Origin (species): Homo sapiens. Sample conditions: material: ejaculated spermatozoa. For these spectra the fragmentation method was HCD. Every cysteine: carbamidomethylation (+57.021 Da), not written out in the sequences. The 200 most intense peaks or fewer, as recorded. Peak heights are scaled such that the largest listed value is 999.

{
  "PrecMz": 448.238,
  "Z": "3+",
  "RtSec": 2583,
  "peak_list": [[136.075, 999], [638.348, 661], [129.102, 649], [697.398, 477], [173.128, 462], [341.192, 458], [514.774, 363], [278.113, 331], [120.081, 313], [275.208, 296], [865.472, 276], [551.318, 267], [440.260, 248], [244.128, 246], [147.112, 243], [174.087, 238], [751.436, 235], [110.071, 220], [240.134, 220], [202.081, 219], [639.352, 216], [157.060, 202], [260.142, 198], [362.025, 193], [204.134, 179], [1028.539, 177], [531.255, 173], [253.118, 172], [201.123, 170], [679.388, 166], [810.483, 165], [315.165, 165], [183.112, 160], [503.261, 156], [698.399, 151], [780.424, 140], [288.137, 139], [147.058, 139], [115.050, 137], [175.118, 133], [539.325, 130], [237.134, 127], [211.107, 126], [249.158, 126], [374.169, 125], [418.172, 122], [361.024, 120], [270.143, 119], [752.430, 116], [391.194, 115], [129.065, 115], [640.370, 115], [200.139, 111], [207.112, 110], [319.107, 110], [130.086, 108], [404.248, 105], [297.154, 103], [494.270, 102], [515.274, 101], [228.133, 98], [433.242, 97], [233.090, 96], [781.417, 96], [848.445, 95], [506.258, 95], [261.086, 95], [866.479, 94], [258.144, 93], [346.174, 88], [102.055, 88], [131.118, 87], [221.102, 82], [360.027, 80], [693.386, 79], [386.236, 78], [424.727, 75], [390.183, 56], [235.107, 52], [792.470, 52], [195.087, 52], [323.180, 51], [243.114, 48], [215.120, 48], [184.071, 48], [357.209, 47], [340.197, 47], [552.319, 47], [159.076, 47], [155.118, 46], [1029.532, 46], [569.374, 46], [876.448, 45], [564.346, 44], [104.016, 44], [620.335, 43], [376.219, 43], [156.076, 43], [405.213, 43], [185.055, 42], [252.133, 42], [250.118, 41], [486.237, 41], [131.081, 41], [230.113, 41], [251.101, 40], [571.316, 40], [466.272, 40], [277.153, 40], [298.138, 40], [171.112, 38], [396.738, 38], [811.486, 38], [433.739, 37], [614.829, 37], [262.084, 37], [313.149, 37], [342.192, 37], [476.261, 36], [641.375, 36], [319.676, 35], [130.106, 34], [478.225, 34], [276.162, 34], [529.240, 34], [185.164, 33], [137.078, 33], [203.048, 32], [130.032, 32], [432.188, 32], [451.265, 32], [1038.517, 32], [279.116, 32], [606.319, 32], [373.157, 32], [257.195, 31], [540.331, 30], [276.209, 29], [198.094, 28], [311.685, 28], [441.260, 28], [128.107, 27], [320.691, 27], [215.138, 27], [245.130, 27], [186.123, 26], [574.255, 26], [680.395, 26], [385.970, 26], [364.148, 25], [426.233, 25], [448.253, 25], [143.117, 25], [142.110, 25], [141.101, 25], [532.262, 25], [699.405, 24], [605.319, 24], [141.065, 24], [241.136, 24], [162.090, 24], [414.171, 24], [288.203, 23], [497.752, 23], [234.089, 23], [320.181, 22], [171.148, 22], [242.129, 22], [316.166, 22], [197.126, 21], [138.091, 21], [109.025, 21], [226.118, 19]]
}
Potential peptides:
1. NSIYNISFEKK, 99%
Chemical formula: C61H95N15O19 | Explained intensity: 40% | Cleavages seen: 10 of 10 | Taxon: Homo sapiens | Measured neutral mass: 1341.692 Da
Peak identities: 102.06: E immonium | 120.08: F immonium | 129.10: y1-18 | 130.09: y1-17 | 130.11: y1-18+i | 136.08: Y immonium | 137.08: Y immonium+i | 147.11: y1 | 174.09: a2 | 184.07: b2-18 | 185.06: b2-17 | 202.08: b2 | 257.20: y2-18 | 275.21: y2 | 276.16: y4^2 | 276.21: y2+i | 297.15: b3-18 | 298.14: b3-17 | 315.17: b3 | 316.17: b3+i | 319.68: y5^2 | 320.18: y5^2+i | 364.15: SFE internal | 376.22: y6^2 | 386.24: y3-18 | 391.19: IYN internal | 404.25: y3 | 405.21: FEK internal | 424.73: y7-17^2 | 433.24: y7^2 | 478.23: b4 | 506.26: y8-17^2 | 514.77: y8^2 | 515.27: y8^2+i | 551.32: y4 | 552.32: y4+i | 571.32: y9^2 | 574.26: b5-18 | 606.32: y10-17^2 | 614.83: y10^2 | 620.34: y5-18 | 638.35: y5 | 639.35: y5+i | 751.44: y6 | 848.45: y7-17 | 865.47: y7 | 866.48: y7+i | 1028.54: y8